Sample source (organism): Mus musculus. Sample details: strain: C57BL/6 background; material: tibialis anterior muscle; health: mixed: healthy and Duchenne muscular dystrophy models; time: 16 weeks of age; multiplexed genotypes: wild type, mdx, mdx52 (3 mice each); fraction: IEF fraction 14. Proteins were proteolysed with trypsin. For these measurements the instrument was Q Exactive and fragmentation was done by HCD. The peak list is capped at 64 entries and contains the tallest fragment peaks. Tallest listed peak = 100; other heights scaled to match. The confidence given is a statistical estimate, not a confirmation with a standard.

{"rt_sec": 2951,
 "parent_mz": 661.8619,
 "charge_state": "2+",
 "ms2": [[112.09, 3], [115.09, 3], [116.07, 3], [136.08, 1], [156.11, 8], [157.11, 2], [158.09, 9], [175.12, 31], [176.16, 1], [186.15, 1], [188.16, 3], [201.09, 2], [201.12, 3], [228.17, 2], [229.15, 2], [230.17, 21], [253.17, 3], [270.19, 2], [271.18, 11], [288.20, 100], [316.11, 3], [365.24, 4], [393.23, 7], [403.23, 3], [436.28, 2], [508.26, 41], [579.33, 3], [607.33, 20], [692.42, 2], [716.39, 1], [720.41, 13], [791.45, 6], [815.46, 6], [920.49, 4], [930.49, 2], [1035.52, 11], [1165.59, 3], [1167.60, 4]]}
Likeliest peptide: (tmt)-YDVIAEDLR
Confidence: near certain
Chemical formula: C56[13C]4H96N13[15N]O19; Calculated mass: 1321.7081 Da; Bond coverage: 8 of 8; Source protein: Leucine-rich repeat-containing protein 14B (Lrrc14b, Q3UJB3); Organism: Mus musculus; Order not shown by the fragments: none
Assigned peaks:
112.09  imm(R-NH3)
136.08  imm(Y)
157.11  y1-H2O
158.09  y1-NH3
175.12  y1
201.09  int AE
230.17  cleaved tag
270.19  y2-H2O
271.18  y2-NH3
288.20  y2
316.11  int AED
365.24  a1
393.23  b1
403.23  y3
508.26  b2
579.33  a3
607.33  b3
692.42  a4
716.39  y6
720.41  b4
791.45  b5
815.46  y7
920.49  b6
930.49  y8
1035.52  b7